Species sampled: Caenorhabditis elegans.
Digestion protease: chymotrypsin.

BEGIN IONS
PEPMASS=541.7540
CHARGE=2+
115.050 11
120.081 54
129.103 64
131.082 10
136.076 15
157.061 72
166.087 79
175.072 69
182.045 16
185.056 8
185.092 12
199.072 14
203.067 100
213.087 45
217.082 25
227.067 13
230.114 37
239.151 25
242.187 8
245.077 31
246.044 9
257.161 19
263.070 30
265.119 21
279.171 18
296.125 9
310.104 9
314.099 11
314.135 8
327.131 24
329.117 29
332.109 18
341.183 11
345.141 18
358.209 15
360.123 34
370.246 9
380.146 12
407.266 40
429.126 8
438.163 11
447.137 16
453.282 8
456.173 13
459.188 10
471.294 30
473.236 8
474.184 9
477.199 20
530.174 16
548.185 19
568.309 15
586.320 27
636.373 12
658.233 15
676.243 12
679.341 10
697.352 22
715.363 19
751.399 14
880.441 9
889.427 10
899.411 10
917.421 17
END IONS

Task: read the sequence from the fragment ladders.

Precursor record: m/z 541.7540 | charge 2+ | neutral mass 1081.493 Da.

Starting from water plus a proton (19.018), the y series reads from the C-terminus:
y1 166.087: +147.069 = F
y2 279.171: +113.084 = L/I
y3 407.266: +128.095 = K
y5 636.373: +229.107 = a gap that could be Q + T
y6 751.399: +115.026 = D
y7 880.441: +129.042 = E
From the last y ion to the whole peptide (MH+): 202.06 = a gap that could be A + M, or D + S

Here is the b series, read from the N-terminus and starting from a proton (1.007):
b2 203.067: +202.060 = a gap that could be A + M, or D + S
b3 332.109: +129.042 = E
b4 447.137: +115.028 = D
b5 548.185: +101.048 = T
b6 676.243: +128.058 = Q
b8 917.421: +241.178 = a gap that could be K + L/I
From the final b ion to the whole peptide (MH+ minus water): 147.07 = F

That gives [202.060]EDTQKLF; these steps do not settle the rest. Mass does not tell L from I, so L stands for either.

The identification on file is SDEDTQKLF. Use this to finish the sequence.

Gap 202.060 -> SD (202.059)
Its calculated mass is 1081.493 Da, and the precursor gives 1081.493.

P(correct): 0.99
Marked peaks:
mz,ion
166.087,y1
279.171,y2
407.266,y3
636.373,y5
751.399,y6
880.441,y7
203.067,b2
332.109,b3
447.137,b4
548.185,b5
676.243,b6
917.421,b8
185.056,b2-H2O
314.099,b3-H2O
429.126,b4-H2O
530.174,b5-H2O
658.233,b6-H2O
899.411,b8-H2O
175.072,a2
889.427,a8
327.131,int(DTQ-H2O)
345.141,int(DTQ)
358.209,int(TQK)
370.246,int(QKL)
471.294,int(TQKL)
473.236,int(DTQK)
474.184,int(EDTQ)
120.081,Imm-F